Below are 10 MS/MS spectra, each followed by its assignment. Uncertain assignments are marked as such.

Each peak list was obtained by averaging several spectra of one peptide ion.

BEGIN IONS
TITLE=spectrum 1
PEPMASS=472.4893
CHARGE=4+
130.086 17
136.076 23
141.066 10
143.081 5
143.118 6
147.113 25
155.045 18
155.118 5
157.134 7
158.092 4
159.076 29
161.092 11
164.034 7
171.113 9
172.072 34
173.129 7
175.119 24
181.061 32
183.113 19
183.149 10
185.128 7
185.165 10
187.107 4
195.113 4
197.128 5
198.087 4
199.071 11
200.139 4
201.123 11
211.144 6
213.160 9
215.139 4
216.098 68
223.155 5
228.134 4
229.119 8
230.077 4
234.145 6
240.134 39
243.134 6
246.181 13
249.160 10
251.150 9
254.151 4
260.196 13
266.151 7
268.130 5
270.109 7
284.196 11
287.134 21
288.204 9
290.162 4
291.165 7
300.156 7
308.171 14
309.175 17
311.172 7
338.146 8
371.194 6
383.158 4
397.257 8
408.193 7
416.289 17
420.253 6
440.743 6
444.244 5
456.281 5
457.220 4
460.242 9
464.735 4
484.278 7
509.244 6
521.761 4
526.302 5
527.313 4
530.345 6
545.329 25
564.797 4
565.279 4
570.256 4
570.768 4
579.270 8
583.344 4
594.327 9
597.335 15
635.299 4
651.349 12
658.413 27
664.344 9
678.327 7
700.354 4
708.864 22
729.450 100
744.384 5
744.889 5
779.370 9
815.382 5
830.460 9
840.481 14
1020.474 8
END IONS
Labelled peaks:
- b(2)+, 172.072
- y(1)+, 147.113
- Y immonium, 136.076
- y(12)++, 708.864
- b(2)-NH3+, 155.045
- y(1)-NH3+, 130.086
- y(5)+, 597.335
- y(2)+, 260.196
- y(11)++, 651.349
- y(10)++, 594.327
- y(3)+, 397.257
- y(13)++ iso1, 744.889
- b(3)-NH3+, 268.130
- y(4)+, 526.302
- y(13)++, 744.384
- y(12)-NH3++, 700.354
- b(4)-NH3+, 383.158
Proposed sequence: GNLDAN[Deamidated]NYRTGIAEHIK
Est. probability: 0.90
Alternative assignments: GNLDANN[Deamidated]YRTGIAEHIK (prob. 0.05)
PTMs: deamidation on N6
Explained intensity: 20%

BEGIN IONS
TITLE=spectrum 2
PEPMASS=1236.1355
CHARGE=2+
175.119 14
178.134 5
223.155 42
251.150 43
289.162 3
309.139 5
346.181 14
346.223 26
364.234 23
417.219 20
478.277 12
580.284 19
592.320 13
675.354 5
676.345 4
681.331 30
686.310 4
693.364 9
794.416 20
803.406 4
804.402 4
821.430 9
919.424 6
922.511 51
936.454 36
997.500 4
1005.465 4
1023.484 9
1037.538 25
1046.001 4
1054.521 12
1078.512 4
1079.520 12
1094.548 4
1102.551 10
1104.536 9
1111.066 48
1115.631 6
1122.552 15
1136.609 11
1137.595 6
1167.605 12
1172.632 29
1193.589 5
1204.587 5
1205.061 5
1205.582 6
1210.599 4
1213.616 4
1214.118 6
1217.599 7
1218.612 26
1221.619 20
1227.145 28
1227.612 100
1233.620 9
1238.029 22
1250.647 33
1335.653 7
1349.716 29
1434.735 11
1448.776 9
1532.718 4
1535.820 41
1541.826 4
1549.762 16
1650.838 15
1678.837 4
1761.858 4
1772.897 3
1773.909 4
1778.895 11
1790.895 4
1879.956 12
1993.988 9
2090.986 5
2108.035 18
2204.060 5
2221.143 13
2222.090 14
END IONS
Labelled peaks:
- parent-NH3++, 1227.612
- y(8)+, 922.511
- y(20)++, 1111.066
- b(2)+, 251.150
- a(2)+, 223.155
- y(14)+, 1535.820
- b(8)+, 936.454
- y(11)+, 1250.647
- y(6)+, 681.331
- y(12)+, 1349.716
- b(3)-H2O+, 346.223
- y(9)+, 1037.538
- b(3)+, 364.234
- y(4)+, 417.219
- y(7)+, 794.416
- b(11)+, 1221.619
- y(5)+, 580.284
- y(19)+, 2108.035
- b(14)+, 1549.762
- y(15)+, 1650.838
- b(10)+, 1122.552
- y(3)+, 346.181
- y(1)+, 175.119
- b(5)+, 592.320
- y(19)++, 1054.521
- y(17)+, 1879.956
- y(21)++, 1167.605
- b(4)+, 478.277
- b(13)+, 1434.735
- y(10)+, 1136.609
- y(16)+, 1778.895
- y(20)-NH3++, 1102.551
- b(10)-H2O+, 1104.536
- y(13)+, 1448.776
- y(18)+, 1993.988
- b(7)+, 821.430
- b(6)+, 693.364
- y(11)-NH3+, 1233.620
- b(9)+, 1023.484
- b(12)+, 1335.653
- b(11)-NH3+ iso1, 1205.582
- b(8)-NH3+, 919.424
- y(10)+ iso1, 1137.595
- y(19)-NH3+, 2090.986
- y(12)++, 675.354
- b(11)-NH3+, 1204.587
- y(16)-NH3+, 1761.858
- y(19)-NH3++, 1046.001
- a(10)+, 1094.548
- b(16)-NH3+, 1773.909
- b(6)-NH3+, 676.345
- b(7)-NH3+, 804.402
- b(7)-H2O+, 803.406
- b(14)-NH3+, 1532.718
- y(18)++, 997.500
- b(9)-H2O+, 1005.465
- y(2)+, 289.162
Proposed sequence: HIINNTQDSVVNVDKLTYAGNR
Est. probability: 0.99
Alternative assignments: n/a
PTMs: none
Explained intensity: 81%

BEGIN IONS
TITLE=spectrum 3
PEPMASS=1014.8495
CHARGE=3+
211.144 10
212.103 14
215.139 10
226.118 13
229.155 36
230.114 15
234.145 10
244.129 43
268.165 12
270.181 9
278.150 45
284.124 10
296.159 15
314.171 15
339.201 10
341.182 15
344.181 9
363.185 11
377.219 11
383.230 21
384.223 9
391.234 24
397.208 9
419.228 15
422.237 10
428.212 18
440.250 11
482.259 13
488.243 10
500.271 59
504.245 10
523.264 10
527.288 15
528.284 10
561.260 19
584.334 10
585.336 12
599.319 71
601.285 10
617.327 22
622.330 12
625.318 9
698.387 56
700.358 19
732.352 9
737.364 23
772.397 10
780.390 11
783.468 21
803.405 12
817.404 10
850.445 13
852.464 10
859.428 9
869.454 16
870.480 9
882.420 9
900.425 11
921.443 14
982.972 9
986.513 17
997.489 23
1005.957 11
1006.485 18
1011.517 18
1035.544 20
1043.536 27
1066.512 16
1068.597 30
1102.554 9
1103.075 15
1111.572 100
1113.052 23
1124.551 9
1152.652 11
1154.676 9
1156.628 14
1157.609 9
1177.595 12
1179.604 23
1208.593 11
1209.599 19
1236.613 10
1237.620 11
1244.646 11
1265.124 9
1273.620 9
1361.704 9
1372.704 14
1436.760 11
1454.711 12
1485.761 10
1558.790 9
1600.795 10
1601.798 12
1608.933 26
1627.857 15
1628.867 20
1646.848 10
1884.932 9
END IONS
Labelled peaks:
- y(11)++, 599.319
- y(2)-H2O+, 244.129
- y(10)+, 1068.597
- y(11)-H2O+, 1179.604
- y(7)+, 783.468
- y(7)-H2O++, 383.230
- y(15)+ iso1, 1628.867
- y(22)++, 1209.599
- y(18)++, 986.513
- y(15)+, 1627.857
- internal PGL, 268.165
- y(22)-CH4SO++, 1177.595
- y(3)+, 363.185
- y(8)-H2O+, 852.464
- b(3)+, 270.181
- b(4)+, 384.223
- y(8)+, 870.480
- y(23)-NH3++, 1265.124
- y(23)++, 1273.620
Proposed sequence: GVLNLQSN[Deamidated]M[Oxidation]PDTKPGLYEPTSPPIITDK
Est. probability: 0.90
Alternative assignments: n/a
PTMs: deamidation on N8 and oxidation on M9
Explained intensity: 22%

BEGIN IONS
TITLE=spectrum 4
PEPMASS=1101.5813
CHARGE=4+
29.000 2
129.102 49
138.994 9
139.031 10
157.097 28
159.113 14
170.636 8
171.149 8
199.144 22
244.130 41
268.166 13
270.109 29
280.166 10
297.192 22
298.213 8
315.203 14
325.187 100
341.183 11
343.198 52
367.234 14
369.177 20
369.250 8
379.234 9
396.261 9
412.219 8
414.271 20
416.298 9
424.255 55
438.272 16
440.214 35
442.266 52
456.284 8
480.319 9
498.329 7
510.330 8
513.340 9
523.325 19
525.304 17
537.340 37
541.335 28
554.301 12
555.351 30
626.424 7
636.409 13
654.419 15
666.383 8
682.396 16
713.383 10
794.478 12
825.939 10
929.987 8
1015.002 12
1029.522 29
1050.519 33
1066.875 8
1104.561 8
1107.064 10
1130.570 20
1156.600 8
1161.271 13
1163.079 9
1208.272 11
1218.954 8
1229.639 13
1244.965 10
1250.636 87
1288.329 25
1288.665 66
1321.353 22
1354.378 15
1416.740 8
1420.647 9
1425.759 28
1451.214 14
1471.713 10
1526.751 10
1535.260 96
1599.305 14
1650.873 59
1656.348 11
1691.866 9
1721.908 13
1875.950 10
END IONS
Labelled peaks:
- b(4)-H2O+, 325.187
- y(27)++, 1535.260
- y(34)+++, 1250.636
- y(35)+++ iso1, 1288.665
- y(14)+, 1650.873
- b(5)-H2O+, 424.255
- b(5)+, 442.266
- b(4)+, 343.198
- a(2)+, 129.102
- b(3)+, 244.130
- internal PGDVA, 440.214
- y(8)+, 1029.522
- internal PGD, 270.109
- b(2)+, 157.097
- y(12)+, 1425.759
- b(6)+, 541.335
- y(35)+++, 1288.329
- y(36)+++, 1321.353
- internal VV, 199.144
- internal KPA, 297.192
- a(5)+, 414.271
- internal PGDV, 369.177
- y(9)+, 1130.570
- b(6)-H2O+, 523.325
- b(7)+, 654.419
- y(37)+++, 1354.378
- a(4)+, 315.203
- y(28)++, 1599.305
- internal VLPG, 367.234
- y(25)++, 1451.214
- y(10)+, 1229.639
- internal LPG, 268.166
- y(15)+, 1721.908
- b(7)-H2O+, 636.409
- y(12)++, 713.383
- y(27)-NH3++, 1526.751
- y(14)++, 825.939
- a(6)+, 513.340
- y(3)+, 416.298
- internal VV-CO, 171.149
- y(16)++, 929.987
- internal VVV, 298.213
- y(18)++, 1104.561
- b(28)-H2O++, 1416.740
- a(7)+, 626.424
Proposed sequence: GVSVVVLPGDVALKPAPEGATTHWYHAPQPVVTPEEEELRK
Est. probability: 0.90
Alternative assignments: n/a
PTMs: none
Explained intensity: 73%

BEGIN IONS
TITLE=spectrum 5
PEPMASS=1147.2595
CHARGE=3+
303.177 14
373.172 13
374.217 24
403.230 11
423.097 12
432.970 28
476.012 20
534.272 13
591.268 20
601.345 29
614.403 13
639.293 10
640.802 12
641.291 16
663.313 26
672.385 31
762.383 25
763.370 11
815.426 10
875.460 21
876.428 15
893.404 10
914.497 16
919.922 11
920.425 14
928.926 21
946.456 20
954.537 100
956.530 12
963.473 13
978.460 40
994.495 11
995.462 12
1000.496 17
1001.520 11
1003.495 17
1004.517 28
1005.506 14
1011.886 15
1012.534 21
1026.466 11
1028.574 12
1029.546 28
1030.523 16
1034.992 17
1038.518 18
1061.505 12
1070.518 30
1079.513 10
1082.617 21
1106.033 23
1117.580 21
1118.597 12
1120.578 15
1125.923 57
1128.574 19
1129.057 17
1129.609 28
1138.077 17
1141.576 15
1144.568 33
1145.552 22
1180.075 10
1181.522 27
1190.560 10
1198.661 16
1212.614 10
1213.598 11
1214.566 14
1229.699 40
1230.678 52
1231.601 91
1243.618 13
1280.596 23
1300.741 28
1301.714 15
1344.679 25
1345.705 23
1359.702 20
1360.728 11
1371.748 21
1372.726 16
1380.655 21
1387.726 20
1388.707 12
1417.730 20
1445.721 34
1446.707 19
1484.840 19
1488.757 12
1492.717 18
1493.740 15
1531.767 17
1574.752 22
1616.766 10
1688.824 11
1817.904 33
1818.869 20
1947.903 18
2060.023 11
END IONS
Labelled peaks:
- y(8)+, 954.537
- parent-CH4SO+++, 1125.923
- y(10)+, 1229.699
- b(18)++, 978.460
- b(20)++, 1070.518
- y(11)+, 1300.741
- b(21)++, 1106.033
- y(9)+, 1082.617
- b(17)++, 928.926
- y(12)+, 1371.748
- y(13)+, 1484.840
- b(19)++, 1034.992
- y(21)++, 1198.661
- parent-NH3+++, 1141.576
- b(17)-NH3++, 920.425
- y(5)+, 614.403
- b(23)++, 1243.618
- b(20)-H2O++, 1061.505
- internal LAAF, 403.230
- b(17)-H2O++, 919.922
- b(19)-NH3++, 1026.466
- b(16)++, 893.404
Proposed sequence: GSM[Oxidation]DAHEVNSLREEITAVLAAFKPQDQVVLR
Est. probability: 0.90
Alternative assignments: n/a
PTMs: oxidation on M3
Explained intensity: 27%

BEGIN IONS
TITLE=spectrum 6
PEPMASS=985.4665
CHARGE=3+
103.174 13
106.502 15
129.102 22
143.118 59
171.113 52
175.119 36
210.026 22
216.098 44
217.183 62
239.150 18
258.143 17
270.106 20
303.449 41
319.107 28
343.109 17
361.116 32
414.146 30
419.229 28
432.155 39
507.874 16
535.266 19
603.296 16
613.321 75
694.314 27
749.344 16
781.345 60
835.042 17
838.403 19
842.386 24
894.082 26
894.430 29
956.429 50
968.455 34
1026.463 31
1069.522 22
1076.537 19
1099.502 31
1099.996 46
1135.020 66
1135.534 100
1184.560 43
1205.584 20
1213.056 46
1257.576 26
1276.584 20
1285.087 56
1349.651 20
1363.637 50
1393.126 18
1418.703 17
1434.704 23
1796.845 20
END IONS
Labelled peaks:
- y(19)++ iso1, 1135.534
- y(5)+, 613.321
- y(19)++, 1135.020
- a(2)+, 143.118
- y(23)++, 1285.087
- b(2)+, 171.113
- y(8)+, 956.429
- y(21)++, 1213.056
- y(18)++ iso1, 1099.996
- internal SQ, 216.098
- y(20)++, 1184.560
- y(1)+, 175.119
- y(16)++, 968.455
- y(18)++, 1099.502
- y(7)+, 842.386
- y(9)+, 1069.522
- y(23)-NH3++, 1276.584
- y(14)-NH3++, 838.403
- y(9)++, 535.266
- b(3)+, 258.143
Proposed sequence: GLSQGSGVAFDNEKFAYNINNN[Deamidated]GHMLR
Est. probability: 0.95
Alternative assignments: n/a
PTMs: deamidation on N22
Explained intensity: 51%

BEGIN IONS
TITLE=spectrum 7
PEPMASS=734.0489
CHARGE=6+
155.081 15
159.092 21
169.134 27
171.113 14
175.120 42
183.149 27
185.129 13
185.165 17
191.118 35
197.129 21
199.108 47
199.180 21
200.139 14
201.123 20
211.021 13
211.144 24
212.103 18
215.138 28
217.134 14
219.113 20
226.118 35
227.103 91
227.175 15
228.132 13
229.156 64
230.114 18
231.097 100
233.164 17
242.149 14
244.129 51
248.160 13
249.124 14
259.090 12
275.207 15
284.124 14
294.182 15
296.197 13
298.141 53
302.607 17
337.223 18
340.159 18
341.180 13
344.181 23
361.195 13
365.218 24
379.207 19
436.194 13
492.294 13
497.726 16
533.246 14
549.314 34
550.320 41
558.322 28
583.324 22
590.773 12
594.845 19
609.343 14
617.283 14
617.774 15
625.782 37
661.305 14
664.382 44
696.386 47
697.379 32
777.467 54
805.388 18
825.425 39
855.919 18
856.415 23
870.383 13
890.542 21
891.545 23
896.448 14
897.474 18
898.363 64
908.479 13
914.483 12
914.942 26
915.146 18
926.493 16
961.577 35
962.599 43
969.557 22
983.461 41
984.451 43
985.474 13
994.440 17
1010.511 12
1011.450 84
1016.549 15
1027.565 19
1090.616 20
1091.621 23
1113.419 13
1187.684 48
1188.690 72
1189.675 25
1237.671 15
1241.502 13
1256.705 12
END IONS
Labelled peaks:
- b(11)++, 625.782
- y(5)+, 558.322
- y(9)+, 1027.565
- y(8)-NH3+, 897.474
- b(8)+, 994.440
- b(8)++, 497.726
- y(2)+, 275.207
- b(11)-NH3++ iso1, 617.774
- b(9)++, 533.246
- b(12)++, 661.305
- b(11)-NH3++, 617.283
- y(8)+, 914.483
- y(11)+, 1256.705
Proposed sequence: HHQTYVNNANAALEN[Deamidated]LPEFANLPVEELITKLDQLPADKK
Est. probability: 0.55
Alternative assignments: HHQTYVNNANAALENLPEFAN[Deamidated]LPVEELITKLDQLPADKK (prob. 0.30)

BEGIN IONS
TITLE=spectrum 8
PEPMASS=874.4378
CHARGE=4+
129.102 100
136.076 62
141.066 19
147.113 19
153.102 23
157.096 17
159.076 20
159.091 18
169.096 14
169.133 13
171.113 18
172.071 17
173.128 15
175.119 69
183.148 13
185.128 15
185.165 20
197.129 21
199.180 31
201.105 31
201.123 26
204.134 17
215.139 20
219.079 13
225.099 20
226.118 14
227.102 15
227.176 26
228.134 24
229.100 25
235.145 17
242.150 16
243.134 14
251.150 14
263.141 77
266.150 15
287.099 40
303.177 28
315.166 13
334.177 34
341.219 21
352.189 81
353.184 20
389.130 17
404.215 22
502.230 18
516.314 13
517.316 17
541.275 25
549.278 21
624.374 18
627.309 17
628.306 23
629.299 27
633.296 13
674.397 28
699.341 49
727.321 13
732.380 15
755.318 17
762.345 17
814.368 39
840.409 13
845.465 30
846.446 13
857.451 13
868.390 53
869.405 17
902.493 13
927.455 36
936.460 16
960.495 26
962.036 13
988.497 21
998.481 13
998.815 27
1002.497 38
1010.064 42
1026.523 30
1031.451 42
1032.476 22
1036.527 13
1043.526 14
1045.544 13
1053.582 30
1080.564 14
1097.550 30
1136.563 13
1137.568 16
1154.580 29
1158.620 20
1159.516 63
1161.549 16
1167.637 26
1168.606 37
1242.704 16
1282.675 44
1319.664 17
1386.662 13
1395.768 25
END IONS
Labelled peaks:
- y(1)-H2O+, 129.102
- Y immonium, 136.076
- b(8)+, 868.390
- y(7)+, 699.341
- y(12)+, 1282.675
- b(9)+, 1031.451
- b(3)+, 287.099
- y(8)+, 814.368
- y(9)+, 927.455
- y(10)+, 1026.523
- y(11)+, 1154.580
- y(5)+, 541.275
- y(13)+, 1395.768
- y(6)+, 628.306
- y(4)+, 404.215
- internal QVI, 341.219
- y(1)+, 147.113
- b(2)+, 172.071
- b(7)+, 755.318
- b(8)+ iso1, 869.405
- y(2)+, 204.134
- y(11)-NH3+, 1137.568
- y(11)-H2O+, 1136.563
- a(7)+, 727.321
- y(3)-H2O+, 315.166
- y(18)++, 962.036
- a(8)+, 840.409
Proposed sequence: GNDMISHLYQ[Deamidated]PMSPSVLN[Deamidated]LIKQVIDASHAEGK
Est. probability: 0.70
Alternative assignments: GN[Deamidated]DMISHLYQPMSPSVLN[Deamidated]LIKQVIDASHAEGK (prob. 0.20)

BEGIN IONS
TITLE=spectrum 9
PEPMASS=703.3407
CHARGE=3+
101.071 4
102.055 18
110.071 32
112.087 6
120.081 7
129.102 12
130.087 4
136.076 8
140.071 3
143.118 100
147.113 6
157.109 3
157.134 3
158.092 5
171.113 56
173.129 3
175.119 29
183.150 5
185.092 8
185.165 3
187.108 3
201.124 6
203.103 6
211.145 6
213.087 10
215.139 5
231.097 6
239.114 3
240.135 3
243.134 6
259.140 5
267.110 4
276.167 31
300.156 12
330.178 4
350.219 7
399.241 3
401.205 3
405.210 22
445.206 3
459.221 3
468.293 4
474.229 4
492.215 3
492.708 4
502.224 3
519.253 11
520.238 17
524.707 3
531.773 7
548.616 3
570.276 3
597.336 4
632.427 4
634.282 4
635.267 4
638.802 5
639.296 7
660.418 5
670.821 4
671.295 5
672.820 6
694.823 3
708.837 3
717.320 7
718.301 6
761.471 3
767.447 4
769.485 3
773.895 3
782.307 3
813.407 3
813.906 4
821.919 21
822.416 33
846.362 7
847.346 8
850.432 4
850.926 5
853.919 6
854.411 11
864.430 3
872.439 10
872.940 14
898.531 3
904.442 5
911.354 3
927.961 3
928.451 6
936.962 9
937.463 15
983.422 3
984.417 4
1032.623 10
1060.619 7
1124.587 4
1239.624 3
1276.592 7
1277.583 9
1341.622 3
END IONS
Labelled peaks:
- a(2)+, 143.118
- b(2)+, 171.113
- y(14)-CH4SO++, 822.416
- H immonium, 110.071
- y(2)+, 276.167
- y(1)+, 175.119
- y(3)+, 405.210
- E immonium, 102.055
- y(4)+, 520.238
- b(3)+, 300.156
- y(14)++, 854.411
- a(10)+, 1032.623
- internal ET-H2O, 213.087
- y(11)-CH4SO+, 1277.583
- y(7)-CH4SO+, 847.346
- y(11)-CH4SO++, 639.296
- b(10)+, 1060.619
- y(6)-CH4SO+, 718.301
- internal LE, 243.134
- internal PL, 211.145
- internal ET, 231.097
- R-NH3 immonium, 112.087
- internal ET-CO, 203.103
- internal LE-CO, 215.139
- y(1)-NH3+, 158.092
- internal PL-CO, 183.150
- y(2)-NH3+, 259.140
- internal PLRPPV, 660.418
- y(11)++, 671.295
- internal TPLR, 468.293
- y(8)-CH4SO++, 492.708
- y(5)+, 635.267
- internal HE, 267.110
- y(8)-CH4SO+, 984.417
- b(7)+, 767.447
- y(7)+, 911.354
- b(4)+, 401.205
- y(4)-H2O+, 502.224
- y(1)-H2O+, 157.109
- y(8)++, 524.707
- internal HE-CO, 239.114
- y(6)+, 782.307
Proposed sequence: GLETPLRPPVHEM[Oxidation]DN[Deamidated]ETR
Est. probability: 0.99
Alternative assignments: n/a
PTMs: oxidation on M13 and deamidation on N15
Explained intensity: 63%

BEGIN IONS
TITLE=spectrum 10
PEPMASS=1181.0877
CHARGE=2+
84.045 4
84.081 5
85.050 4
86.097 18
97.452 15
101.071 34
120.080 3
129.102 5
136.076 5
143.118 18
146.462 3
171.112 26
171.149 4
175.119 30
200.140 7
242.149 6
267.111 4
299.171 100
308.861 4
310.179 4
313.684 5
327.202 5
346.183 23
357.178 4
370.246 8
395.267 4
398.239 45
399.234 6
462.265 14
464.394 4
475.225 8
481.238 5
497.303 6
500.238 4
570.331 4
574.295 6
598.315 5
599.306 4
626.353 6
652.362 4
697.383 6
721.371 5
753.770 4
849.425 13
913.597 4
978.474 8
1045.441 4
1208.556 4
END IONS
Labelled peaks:
- b(3)+, 299.171
- b(4)+, 398.239
- Q immonium, 101.071
- y(1)+, 175.119
- b(2)+, 171.112
- L/I immonium, 86.097
- a(2)+, 143.118
- y(8)+, 849.425
- y(4)+, 475.225
- y(9)+, 978.474
- a(4)+, 370.246
- internal IQ, 242.149
- y(5)+, 574.295
- b(7)+, 697.383
- b(5)+, 497.303
- b(6)+, 626.353
- internal QVV, 327.202
- y(6)+, 721.371
- y(11)+, 1208.556
- E-H2O immonium, 84.045
- F immonium, 120.080
Proposed sequence: GIQVVEAINGATTEEGAFVQGN[Deamidated]R
Est. probability: 0.99
Alternative assignments: n/a
PTMs: deamidation on N22
Explained intensity: 70%

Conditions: Sampled organism(s): Escherichia coli. Fragmentation was done with HCD.